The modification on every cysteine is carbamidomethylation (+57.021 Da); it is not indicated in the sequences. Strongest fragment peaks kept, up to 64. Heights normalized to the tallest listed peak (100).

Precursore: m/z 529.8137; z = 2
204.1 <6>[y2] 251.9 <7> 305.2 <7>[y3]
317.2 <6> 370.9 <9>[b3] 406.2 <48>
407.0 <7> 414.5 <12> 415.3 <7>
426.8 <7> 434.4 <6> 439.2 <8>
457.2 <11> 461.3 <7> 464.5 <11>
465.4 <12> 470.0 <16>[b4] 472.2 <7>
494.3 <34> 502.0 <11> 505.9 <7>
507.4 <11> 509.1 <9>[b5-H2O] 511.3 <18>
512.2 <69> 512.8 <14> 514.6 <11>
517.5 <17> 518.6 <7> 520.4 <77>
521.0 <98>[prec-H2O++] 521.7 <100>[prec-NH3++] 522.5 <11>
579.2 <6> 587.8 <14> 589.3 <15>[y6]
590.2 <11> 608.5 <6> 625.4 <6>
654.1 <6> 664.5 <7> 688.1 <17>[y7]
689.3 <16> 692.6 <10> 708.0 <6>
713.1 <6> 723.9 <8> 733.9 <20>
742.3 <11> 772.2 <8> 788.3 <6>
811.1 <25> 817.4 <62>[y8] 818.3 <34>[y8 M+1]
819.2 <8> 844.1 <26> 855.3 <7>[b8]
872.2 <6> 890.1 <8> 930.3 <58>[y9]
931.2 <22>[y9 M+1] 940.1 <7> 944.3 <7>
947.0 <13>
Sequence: KIEVGVQTGK - 99%
Explained intensity: 40% | Backbone bonds with an ion: 6 of 9 | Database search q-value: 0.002 | Measured neutral mass: 1057.613 Da

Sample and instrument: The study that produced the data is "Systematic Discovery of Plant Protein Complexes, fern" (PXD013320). Organism: Ceratopteris richardii. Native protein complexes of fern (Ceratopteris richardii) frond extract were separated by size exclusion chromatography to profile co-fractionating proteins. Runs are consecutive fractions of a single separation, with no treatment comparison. Experimental condition: run type: fraction series; material: frond extract; extract: native extract, size exclusion chromatography. Digestion of the proteins employed trypsin. Which instrument? Orbitrap Fusion. Fragment masses are of low resolution, good to about 0.5 m/z.